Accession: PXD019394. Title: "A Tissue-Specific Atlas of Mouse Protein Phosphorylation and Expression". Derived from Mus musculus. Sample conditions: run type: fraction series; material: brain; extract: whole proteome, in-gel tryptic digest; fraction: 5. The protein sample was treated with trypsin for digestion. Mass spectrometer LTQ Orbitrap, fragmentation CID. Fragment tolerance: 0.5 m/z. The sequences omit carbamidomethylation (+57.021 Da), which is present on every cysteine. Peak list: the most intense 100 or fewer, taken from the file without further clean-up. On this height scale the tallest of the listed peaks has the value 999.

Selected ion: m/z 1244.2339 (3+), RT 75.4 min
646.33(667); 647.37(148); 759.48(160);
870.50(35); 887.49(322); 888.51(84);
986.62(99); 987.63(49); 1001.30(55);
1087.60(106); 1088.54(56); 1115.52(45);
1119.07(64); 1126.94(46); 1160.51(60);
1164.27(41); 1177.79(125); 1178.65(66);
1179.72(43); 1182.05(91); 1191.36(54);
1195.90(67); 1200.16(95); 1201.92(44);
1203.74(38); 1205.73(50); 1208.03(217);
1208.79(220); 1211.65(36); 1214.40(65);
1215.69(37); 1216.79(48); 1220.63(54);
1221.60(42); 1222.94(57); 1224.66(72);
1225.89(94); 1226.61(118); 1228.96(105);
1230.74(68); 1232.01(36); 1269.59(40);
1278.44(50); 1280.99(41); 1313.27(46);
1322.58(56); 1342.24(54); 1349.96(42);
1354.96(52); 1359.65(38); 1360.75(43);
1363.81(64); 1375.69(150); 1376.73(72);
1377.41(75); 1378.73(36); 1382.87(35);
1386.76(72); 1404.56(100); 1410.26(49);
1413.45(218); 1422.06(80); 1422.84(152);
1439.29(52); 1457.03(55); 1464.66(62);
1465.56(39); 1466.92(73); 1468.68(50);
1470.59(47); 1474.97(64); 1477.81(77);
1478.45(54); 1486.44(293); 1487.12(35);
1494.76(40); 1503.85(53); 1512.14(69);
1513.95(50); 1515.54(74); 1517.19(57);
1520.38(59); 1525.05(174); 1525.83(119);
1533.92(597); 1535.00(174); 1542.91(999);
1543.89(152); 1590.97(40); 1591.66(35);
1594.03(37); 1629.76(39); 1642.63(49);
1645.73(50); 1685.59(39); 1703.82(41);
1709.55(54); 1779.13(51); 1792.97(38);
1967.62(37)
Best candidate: LTHNCLNFDFIGTSTDESSDDLCTVQIPTSWR at M+1
Reliability: about even
Could also be: LTHN[+0.9840]CLNFDFIGTSTDESSDDLCTVQIPTSWR (less likely); LTHNCLN[+0.9840]FDFIGTSTDESSDDLCTVQIPTSWR (less likely)
Neutral mass: 3729.680 Da (M+1 peak)
Peak assignments (best match):
mz,ion
646.33,y5
647.37,y5 iso1
759.48,y6
870.50,y7-NH3
887.49,y7
888.51,y7 iso1
986.62,y8
987.63,y8 iso1
1087.60,y9
1088.54,y9 iso1
1115.52,b9
1360.75,y11
1375.69,b11
1376.73,b11 iso1
1413.45,b25-H2O(2+) or b25-NH3(2+)
1422.06,b25(2+)
1439.29,y25(2+)
1486.44,b26(2+)
1533.92,b27-H2O(2+) or b13
1542.91,b27(2+)
1703.82,b15-H2O